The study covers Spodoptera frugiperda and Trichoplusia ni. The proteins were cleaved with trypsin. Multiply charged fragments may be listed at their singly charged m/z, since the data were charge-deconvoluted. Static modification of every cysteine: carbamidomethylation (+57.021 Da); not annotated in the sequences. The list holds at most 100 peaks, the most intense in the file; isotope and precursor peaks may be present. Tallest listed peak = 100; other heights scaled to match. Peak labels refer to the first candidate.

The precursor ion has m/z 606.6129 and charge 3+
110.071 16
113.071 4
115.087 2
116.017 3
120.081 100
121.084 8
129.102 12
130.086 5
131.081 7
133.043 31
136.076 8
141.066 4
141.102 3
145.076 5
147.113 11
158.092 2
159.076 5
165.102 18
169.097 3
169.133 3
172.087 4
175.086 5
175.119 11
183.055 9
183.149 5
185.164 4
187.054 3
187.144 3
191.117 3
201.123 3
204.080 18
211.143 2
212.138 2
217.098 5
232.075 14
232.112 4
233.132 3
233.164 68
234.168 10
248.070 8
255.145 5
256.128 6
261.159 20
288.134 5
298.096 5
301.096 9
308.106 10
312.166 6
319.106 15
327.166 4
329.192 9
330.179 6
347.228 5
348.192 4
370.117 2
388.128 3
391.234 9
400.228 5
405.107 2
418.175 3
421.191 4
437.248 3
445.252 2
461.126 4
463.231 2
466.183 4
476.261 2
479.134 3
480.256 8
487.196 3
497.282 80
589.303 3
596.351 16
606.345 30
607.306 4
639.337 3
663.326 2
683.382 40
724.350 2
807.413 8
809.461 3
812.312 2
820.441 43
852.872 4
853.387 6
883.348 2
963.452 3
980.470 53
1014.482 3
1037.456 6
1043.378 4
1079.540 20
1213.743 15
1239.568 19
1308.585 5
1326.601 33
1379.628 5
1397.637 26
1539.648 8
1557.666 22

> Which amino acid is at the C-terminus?
Arginine, symbol R.

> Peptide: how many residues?
The peptide has 16 residues.

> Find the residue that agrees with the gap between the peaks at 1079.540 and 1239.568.
For a gap of 160.028, the match is cysteine (C) with carbamidomethylation, with residue mass 160.031.

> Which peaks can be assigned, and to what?
110.071 immonium H, 120.081 immonium F, 121.084 immonium F M+1, 131.081 int(AS-CO), 133.043 immonium C(cam), 141.066 int(AS-H2O), 141.102 int(PA-CO), 158.092 y1-NH3, 159.076 int(AS), 165.102 y3²⁺, 169.097 int(PA), 175.119 y1, 204.080 int(CA-CO), 232.075 int(CA), 233.164 a2, 234.168 a2 M+1, 248.070 int(SC), 255.145 y2-NH3, 261.159 b2, 298.096 int(CH), 301.096 int(CAS-H2O), 308.106 int(FC), 312.166 y3-NH3, 319.106 int(CAS), 329.192 y3, 400.228 y4, 418.175 int(ASCV), 421.191 b3, 479.134 int(CASC), 480.256 y5-NH3, 497.282 y5, 596.351 y6, 683.382 y7, 820.441 y8, 852.872 y15²⁺, 963.452 y9-NH3, 980.470 y9, 1079.540 y10, 1239.568 y11, 1308.585 y12-H2O, 1326.601 y12, 1379.628 y13-H2O, 1397.637 y13, 1539.648 y14-H2O, 1557.666 y14

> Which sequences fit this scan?
IFCASCVCHSVPAGPR 0.99

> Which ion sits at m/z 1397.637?
mz=1397.637; ion=y13; description=the last 13 residues (ASCVCHSVPAGPR), charge 1+

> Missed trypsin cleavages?
Zero.

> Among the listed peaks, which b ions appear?
b2 and b3.